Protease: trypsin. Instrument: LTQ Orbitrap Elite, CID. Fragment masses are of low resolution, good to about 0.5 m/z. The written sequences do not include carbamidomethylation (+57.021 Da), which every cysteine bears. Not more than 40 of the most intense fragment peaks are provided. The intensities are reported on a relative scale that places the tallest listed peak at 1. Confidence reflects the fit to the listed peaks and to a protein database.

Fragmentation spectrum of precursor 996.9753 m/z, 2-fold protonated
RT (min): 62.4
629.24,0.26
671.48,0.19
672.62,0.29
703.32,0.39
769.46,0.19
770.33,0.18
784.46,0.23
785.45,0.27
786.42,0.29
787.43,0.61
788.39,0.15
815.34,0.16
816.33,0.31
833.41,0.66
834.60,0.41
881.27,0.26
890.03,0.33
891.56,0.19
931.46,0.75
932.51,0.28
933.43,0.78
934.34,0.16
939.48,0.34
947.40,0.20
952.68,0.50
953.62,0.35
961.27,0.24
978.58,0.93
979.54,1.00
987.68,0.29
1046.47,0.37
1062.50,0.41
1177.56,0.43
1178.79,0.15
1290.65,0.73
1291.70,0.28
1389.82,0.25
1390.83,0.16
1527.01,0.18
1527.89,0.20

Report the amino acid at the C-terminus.
Lysine (K).

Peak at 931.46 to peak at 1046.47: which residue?
Measured gap 115.01 versus residue mass 115.03: a match to aspartate (D).

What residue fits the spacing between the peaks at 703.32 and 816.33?
The separation is 113.01, consistent with leucine or isoleucine (L/I) at residue mass 113.08.

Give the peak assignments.
703.32  b(6)
769.46  y(8)-H2O
787.43  y(8)
816.33  b(7)
890.03  y(17)(2+)
931.46  y(10)
932.51  y(10) isotope
939.48  y(18)(2+)
947.40  b(8)
1046.47  y(11)
1062.50  b(9)
1177.56  y(12)
1290.65  y(13)
1291.70  y(13) isotope
1389.82  y(14)
1390.83  y(14) isotope

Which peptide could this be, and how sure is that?
DVHDHVLMDGSDLVQGGAK
Conf.: 0.99